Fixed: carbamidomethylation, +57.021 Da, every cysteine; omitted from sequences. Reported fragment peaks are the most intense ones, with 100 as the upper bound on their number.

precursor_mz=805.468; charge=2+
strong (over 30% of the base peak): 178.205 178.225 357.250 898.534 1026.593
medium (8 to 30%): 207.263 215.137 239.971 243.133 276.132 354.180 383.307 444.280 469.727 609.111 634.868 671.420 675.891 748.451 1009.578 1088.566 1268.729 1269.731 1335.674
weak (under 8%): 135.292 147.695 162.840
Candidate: ELVK[GG]QGGLNLSPLK (confidence 99%)
PTMs: a diglycine remnant of ubiquitin on K4
Elemental formula: C71H124N20O22
Calculated monoisotopic mass: 1608.9199 Da
Matched intensity: 43%
Source protein: Protein CMSS1 (CMSS1, Q9BQ75)
Protein positions: 218-231
Order not shown by the fragments: E1-L2, G6-L10, P12-K14
Peaks accounted for: y10 at 1026.593, y9 at 898.534, y3 at 357.250, y11(2+) at 634.868, y11+i at 1269.731, a2 at 215.137, y11 at 1268.729, b2 at 243.133, y4 at 444.280, y12-17(2+) at 675.891

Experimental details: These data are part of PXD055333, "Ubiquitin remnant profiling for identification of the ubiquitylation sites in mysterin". The sample comes from Homo sapiens. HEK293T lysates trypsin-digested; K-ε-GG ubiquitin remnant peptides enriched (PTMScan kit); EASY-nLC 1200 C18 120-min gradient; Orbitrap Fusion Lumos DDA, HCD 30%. Sample conditions: strain: HEK293T; material: cells; genotype: mysterin ATPase mutant (K2426A/K2775A) overexpression; extract: K-ε-GG ubiquitin remnant peptide enrichment. Digest: trypsin. Fragmentation by HCD; spectra measured on Orbitrap Fusion Lumos.